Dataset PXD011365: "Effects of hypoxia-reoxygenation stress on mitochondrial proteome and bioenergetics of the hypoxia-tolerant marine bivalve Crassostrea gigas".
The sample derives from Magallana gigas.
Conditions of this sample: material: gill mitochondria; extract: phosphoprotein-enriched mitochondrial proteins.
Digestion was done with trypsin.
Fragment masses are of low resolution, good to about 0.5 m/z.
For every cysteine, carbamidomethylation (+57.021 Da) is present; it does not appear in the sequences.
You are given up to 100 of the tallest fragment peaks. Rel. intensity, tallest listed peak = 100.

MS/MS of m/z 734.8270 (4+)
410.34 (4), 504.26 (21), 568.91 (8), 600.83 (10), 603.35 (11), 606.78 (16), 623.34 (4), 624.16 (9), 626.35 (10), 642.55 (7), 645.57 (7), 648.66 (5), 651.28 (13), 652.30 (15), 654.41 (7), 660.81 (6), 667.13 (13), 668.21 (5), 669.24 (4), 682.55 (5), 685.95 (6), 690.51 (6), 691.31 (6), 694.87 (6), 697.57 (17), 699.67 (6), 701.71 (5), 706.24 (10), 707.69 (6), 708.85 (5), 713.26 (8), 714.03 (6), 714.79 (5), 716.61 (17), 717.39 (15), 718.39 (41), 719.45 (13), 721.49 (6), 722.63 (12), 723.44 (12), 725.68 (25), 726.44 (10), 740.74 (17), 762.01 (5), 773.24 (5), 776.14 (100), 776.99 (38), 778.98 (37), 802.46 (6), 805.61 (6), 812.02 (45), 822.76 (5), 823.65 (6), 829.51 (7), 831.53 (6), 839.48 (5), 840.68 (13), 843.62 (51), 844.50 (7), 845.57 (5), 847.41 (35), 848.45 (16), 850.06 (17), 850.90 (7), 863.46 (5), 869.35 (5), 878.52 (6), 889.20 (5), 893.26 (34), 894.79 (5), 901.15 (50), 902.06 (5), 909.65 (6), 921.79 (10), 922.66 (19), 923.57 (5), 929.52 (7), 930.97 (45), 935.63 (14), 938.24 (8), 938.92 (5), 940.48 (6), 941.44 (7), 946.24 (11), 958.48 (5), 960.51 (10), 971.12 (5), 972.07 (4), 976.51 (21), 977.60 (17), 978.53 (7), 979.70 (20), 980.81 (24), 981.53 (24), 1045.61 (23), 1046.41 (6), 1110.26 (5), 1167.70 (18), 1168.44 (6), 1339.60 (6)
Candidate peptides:
- AVDLEKEEREEDLEDCEEDVDELK: 99%
Molecular formula: C119H190N30O54S | Monoisotopic mass: 2935.2764 Da | Share of listed intensity explained: 40% | Bonds covered: 11 of 23 | Precursor neutral mass: 2935.279 Da
Peak assignments: 504.26 (y4); 603.35 (y5); 626.35 (y10(2+)); 697.57 (b17(3+)); 718.39 (y6); 719.45 (y6 iso1); 722.63 (b12(2+)); 778.98 (b13(2+) or b19(3+)); 812.02 (b20(3+)); 843.62 (b14(2+)); 847.41 (y7); 848.45 (y7 iso1); 869.35 (y14(2+)); 893.26 (b22(3+)); 901.15 (b15(2+)); 930.97 (b23(3+)); 958.48 (y8-H2O); 976.51 (y8); 980.81 (b16(2+)); 1045.61 (b17(2+)); 1167.70 (b19(2+))